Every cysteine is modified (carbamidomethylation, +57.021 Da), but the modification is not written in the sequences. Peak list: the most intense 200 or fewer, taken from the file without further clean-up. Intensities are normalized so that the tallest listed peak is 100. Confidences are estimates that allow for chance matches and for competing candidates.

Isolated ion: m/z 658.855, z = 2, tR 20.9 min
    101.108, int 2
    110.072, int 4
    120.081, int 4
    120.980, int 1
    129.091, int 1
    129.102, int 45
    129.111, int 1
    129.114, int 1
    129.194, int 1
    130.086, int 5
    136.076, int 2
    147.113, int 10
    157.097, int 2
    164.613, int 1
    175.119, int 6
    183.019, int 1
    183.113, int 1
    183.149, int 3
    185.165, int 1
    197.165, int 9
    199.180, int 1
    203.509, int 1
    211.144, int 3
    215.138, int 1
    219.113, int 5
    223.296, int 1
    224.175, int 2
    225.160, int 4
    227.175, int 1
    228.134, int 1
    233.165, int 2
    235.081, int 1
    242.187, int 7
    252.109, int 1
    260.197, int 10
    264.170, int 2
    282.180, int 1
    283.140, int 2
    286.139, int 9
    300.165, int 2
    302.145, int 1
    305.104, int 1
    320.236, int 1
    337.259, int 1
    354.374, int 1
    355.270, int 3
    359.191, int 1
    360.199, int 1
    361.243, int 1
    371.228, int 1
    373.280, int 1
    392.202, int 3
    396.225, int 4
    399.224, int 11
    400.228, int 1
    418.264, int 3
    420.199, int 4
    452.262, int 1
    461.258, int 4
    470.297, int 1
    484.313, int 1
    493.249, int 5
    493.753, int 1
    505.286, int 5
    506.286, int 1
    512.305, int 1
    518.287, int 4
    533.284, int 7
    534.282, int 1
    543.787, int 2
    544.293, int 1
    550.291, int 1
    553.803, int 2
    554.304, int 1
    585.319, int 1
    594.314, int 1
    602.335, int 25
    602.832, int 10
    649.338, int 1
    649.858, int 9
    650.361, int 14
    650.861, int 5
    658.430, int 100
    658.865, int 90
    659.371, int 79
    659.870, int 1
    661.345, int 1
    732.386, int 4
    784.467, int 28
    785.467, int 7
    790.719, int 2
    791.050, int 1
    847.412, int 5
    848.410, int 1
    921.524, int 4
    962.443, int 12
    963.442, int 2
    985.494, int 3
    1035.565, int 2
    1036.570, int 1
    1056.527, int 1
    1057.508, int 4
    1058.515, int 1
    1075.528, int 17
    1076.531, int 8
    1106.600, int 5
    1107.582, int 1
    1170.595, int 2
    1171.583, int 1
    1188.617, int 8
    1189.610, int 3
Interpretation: KLIDDANEGTLK, 0.99
Modifications: none
Formula: C56H97N15O21
Share of listed intensity explained: 27%
Bonds covered: 10 of 11
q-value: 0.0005
Precursor neutral mass: 1315.695 Da
Cleavage: one end was not made by the enzyme
Order not fixed by the main ion series: N7-E8
Assignments:
mz,ion
101.108,a1
129.102,y1-18
130.086,y1-17
147.113,y1
224.175,b2-18
225.160,b2-17
242.187,b2
260.197,y2
337.259,b3-18
355.270,b3
361.243,y3
418.264,y4
470.297,b4
585.319,b5
649.858,precursor-18(2+)
650.361,precursor-18(2+) iso1
650.861,precursor-18(2+) iso2
661.345,y6
732.386,y7
847.412,y8
848.410,y8 iso1
962.443,y9
963.442,y9 iso1
1057.508,b10
1058.515,b10 iso1
1075.528,y10
1076.531,y10 iso1
1170.595,b11
1171.583,y11-17
1188.617,y11

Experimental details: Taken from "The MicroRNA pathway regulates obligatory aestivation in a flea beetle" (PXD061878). The biological source of the sample is Psylliodes chrysocephalus. The sample: material: whole body, adult females (pool of 4). Digestion of the proteins employed trypsin. For these measurements the instrument was Q Exactive and fragmentation was done by HCD.